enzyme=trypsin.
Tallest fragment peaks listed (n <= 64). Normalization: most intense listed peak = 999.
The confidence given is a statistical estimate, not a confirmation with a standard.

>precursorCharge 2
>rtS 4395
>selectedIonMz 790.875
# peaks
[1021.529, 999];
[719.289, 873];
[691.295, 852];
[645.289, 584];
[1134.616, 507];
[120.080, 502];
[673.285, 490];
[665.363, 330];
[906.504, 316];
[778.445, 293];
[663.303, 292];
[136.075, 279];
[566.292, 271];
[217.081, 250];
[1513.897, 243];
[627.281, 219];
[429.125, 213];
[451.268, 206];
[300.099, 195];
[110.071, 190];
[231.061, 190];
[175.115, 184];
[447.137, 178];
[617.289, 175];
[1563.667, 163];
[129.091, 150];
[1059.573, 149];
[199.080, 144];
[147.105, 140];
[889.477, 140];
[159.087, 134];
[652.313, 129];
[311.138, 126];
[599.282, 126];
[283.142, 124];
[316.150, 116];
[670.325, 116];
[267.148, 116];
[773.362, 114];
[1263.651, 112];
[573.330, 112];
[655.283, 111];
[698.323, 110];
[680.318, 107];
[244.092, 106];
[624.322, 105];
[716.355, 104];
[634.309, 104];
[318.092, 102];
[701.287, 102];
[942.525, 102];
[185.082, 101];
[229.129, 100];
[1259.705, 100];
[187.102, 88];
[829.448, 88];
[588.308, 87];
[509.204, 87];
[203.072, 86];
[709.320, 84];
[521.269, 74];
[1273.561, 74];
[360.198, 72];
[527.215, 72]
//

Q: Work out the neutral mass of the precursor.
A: M = (m/z − 1.00728) × 2 = 1579.735 Da.

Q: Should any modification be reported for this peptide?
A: None.

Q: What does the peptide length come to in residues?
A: Residue count: 13.

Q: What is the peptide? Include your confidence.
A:
* DDSEIDQLVDYLR: 99%

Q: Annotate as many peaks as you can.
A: 451.268 -> y(3), 566.292 -> y(4), 665.363 -> y(5), 778.445 -> y(6), 906.504 -> y(7), 1021.529 -> y(8), 1134.616 -> y(9), 1263.651 -> y(10), 231.061 -> b(2), 318.092 -> b(3), 447.137 -> b(4), 889.477 -> y(7)-NH3, 429.125 -> b(4)-H2O, 136.075 -> imm(Y)